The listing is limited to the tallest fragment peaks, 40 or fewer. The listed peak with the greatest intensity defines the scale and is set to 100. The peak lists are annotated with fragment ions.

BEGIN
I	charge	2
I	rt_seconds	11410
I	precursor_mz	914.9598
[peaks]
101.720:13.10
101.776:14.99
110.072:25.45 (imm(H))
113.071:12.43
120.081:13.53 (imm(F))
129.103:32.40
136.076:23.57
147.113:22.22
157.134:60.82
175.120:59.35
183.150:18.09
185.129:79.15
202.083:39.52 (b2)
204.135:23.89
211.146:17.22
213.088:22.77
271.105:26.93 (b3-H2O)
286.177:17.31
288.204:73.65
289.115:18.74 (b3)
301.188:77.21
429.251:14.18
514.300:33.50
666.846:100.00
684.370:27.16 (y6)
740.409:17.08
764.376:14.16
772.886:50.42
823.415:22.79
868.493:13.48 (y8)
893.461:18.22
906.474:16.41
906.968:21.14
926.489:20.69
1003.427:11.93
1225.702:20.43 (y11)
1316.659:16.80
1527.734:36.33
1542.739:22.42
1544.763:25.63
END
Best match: SNSAEDPFIAIHAESKL
Certainty: more likely than not, 80%
Measured neutral mass: 1827.905 Da

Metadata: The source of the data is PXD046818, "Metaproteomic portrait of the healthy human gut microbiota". Re-analysis of ten public label-free fecal metaproteomics datasets from healthy adults across several countries, aiming to define core and variable gut microbial functions and taxon contributions to metabolic pathways. Results are rank-based or averaged across datasets because preparation and analytical methods differ. Digestion enzyme: trypsin. Acquisition details: instrument orbitrap, fragmentation HCD.